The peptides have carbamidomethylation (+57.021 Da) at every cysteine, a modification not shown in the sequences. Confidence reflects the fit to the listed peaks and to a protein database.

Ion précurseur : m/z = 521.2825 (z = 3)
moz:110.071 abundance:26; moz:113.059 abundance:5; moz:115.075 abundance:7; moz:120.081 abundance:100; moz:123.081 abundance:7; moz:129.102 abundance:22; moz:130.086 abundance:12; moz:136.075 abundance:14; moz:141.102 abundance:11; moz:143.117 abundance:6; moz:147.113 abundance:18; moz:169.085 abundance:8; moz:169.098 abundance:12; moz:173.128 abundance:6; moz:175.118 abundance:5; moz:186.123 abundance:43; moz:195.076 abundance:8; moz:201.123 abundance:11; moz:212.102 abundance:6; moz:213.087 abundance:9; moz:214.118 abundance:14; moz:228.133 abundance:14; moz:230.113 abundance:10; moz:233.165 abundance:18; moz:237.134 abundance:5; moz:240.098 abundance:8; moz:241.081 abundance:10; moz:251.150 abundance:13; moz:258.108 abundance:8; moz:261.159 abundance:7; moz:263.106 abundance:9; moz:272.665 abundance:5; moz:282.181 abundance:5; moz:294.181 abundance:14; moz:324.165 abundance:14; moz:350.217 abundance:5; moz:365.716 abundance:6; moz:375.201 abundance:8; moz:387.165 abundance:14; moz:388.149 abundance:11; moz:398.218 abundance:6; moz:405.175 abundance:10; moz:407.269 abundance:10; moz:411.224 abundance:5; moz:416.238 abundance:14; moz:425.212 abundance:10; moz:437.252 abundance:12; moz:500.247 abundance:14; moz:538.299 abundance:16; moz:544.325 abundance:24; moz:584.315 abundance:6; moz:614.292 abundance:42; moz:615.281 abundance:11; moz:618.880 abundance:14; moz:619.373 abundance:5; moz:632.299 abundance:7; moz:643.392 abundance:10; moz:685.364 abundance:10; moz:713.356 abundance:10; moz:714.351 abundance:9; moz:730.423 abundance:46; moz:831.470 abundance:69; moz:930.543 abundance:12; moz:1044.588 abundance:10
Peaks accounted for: 147.113 (y1 +K), 294.181 (y2 +F), 407.269 (y3 +L), 544.325 (y4 +H), 272.665 (y4++), 643.392 (y5 +V), 730.423 (y6 +S), 365.716 (y6++), 831.470 (y7 +T), 416.238 (y7++), 930.543 (y8 +V), 1044.588 (y9 +N), 258.108 (b2 +QE), 405.175 (b3 +F), 632.299 (b5 +LN), 129.102 (y1-H2O), 130.086 (y1-NH3), 240.098 (b2-H2O), 241.081 (b2-NH3), 387.165 (b3-H2O), 388.149 (b3-NH3), 500.247 (b4-H2O), 614.292 (b5-H2O), 615.281 (b5-NH3), 713.356 (b6-H2O), 714.351 (b6-NH3), 230.113 (a2), 173.128 (int. VT-CO), 186.123 (int. NV-CO), 201.123 (int. VT), 214.118 (int. NV), 228.133 (int. LN), 233.165 (int. FL-CO), 237.134 (int. VH), 251.150 (int. HL), 261.159 (int. FL), 324.165 (int. SVH), 350.217 (int. VHL), 375.201 (int. FLN), 398.218 (int. HLF), 425.212 (int. TSVH), 437.252 (int. SVHL), 110.071 (imm. H), 120.081 (imm. F)
Peptide call: QEFLNVTSVHLFK
Confidence in the match: very high, 99%
Other possibilities: none
Modifications: none
Theoretical neutral mass: 1560.8300 Da
Precursor mass error: -2.8 ppm
Matched intensity: 82%
Backbone bonds with an ion: 11 of 12
Protein match: Coagulation factor XIII A chain (F13A1, P00488)
Measured neutral mass: 1560.826 Da
Residues whose order the peaks leave open: Q1-E2

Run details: organism=Homo sapiens. Experimental condition: material: lung tissue; clinical group: lung adenocarcinoma tumor; method: nanoLC-MS/MS, Q Exactive Plus, data-dependent, label-free. Fragmentation type: HCD.